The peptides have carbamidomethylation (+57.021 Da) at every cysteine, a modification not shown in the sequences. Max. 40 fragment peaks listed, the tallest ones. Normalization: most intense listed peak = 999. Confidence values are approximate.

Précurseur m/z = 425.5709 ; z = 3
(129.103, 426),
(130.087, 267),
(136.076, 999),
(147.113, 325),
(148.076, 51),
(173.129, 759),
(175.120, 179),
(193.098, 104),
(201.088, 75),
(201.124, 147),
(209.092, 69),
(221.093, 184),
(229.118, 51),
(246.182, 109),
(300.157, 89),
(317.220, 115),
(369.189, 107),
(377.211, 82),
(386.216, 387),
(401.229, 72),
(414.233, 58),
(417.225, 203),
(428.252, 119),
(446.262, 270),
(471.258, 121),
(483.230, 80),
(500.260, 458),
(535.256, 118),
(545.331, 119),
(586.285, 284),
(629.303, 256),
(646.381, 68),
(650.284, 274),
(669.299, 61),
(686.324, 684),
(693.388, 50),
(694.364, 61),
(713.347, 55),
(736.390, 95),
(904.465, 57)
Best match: NKKEETVEAVK
Certainty: confident
Alternatives: none close
PTMs: none
Calculated monoisotopic mass: 1273.6878 Da
Precursor error: +2.4 ppm
Explained intensity: 24%
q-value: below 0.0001
Observed mass: 1273.691 Da
Order not fixed by the main ion series: N1-K3
Peak assignments:
129.103,y1-H2O
130.087,y1-NH3
147.113,y1
246.182,y2
317.220,y3
428.252,y4-H2O
446.262,y4
545.331,y5
646.381,y6
713.347,b6-NH3
904.465,y8

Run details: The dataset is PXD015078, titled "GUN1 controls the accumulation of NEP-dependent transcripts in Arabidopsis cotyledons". In terms of species, the sample is from Arabidopsis thaliana. Experimental condition: strain: Col-0; genotype: wild type; material: seedlings (cotyledons); treatment: none (no lincomycin); time: 6 days after sowing; extract: soluble protein fraction. Digestion of the proteins employed trypsin. The spectra were recorded on Q Exactive.